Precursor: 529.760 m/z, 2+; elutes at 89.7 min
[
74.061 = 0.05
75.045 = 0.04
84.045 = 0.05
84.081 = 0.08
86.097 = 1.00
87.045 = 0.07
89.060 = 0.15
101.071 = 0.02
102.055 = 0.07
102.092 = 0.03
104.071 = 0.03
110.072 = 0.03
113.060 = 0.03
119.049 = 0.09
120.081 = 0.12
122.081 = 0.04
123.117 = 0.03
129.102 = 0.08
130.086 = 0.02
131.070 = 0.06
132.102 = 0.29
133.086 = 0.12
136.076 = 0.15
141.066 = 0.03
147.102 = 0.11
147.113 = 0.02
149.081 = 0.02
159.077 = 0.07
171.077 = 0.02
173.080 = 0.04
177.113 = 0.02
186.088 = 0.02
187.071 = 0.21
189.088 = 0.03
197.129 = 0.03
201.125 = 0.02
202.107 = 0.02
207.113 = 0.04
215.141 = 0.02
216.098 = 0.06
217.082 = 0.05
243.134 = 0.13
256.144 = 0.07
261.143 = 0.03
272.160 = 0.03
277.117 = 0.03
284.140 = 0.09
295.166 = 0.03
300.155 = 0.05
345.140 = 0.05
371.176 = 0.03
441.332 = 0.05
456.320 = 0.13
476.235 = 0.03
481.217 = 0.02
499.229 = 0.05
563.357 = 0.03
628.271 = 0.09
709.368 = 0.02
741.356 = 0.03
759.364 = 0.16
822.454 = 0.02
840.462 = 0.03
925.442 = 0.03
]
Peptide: GEIPWSQEL
Posterior probability: 0.99
Mods: none
Elemental formula: C48H71N11O16
Calculated monoisotopic mass: 1057.5080 Da
Explained intensity: 54%
Backbone bonds with an ion: 5 of 8
Source protein: 3-phosphoinositide-dependent protein kinase 1 (PDPK1, O15530)
Protein positions: 496-504
Taxon: Homo sapiens
Measured neutral mass: 1057.505 Da
Ion assignments: Imm-E-H2O 84.045 | Imm-L/I 86.097 | Imm-Q 101.071 | Imm-E 102.055 | y1 132.102 | a2 159.077 | b2 187.071 | internal SQ 216.098 | y2-H2O 243.134 | internal PW-CO 256.144 | y2 261.143 | a3 272.160 | internal PW 284.140 | b3 300.155 | internal SQE 345.140 | y4 476.235 | internal PWSQ 499.229 | internal PWSQE 628.271 | y6-H2O 741.356 | y6 759.364

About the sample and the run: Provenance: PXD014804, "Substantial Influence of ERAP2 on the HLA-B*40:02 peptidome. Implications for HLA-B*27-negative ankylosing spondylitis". Derived from Homo sapiens. Sample conditions: strain: HMy2.C1R transfected with HLA-B*40:02; material: B lymphoblastoid cells; extract: HLA class I-bound peptides (W6/32 immunoaffinity, acid elution). Which protease was used? None; the peptides were measured undigested. The peptide ions were fragmented by HCD; the mass spectrometer was Q Exactive.